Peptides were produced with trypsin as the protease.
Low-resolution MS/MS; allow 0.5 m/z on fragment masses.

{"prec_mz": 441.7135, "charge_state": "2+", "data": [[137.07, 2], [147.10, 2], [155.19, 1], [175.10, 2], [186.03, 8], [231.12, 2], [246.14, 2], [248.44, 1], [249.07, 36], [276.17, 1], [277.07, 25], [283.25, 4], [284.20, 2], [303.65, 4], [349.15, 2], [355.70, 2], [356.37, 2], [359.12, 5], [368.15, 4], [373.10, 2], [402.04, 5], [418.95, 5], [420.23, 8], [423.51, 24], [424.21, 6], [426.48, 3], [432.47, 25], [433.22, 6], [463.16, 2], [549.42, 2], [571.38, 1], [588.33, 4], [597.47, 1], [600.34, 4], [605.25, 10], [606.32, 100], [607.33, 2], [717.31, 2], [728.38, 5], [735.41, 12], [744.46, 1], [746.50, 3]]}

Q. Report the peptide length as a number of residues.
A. Peptide length = 8 residues.

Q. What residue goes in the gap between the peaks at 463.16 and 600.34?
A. Between the peaks lies a gap of 137.18, matching histidine (H), for which the residue mass is 137.06.

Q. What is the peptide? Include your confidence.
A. FEGEHGAK[+8.0142] - 99%

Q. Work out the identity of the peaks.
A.
ion	m/z
y1	155.19
y3	283.25
y4	420.23
y6	606.32
y6^2	303.65
y7	735.41
y7^2	368.15
b2	277.07
b4	463.16
b5	600.34
b7	728.38
y6-18	588.33
a2	249.07
p-18^2	432.47
y6 M+1	607.33

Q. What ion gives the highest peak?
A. m/z 606.32: y6, the last 6 residues (GEHGAK), charge 1+.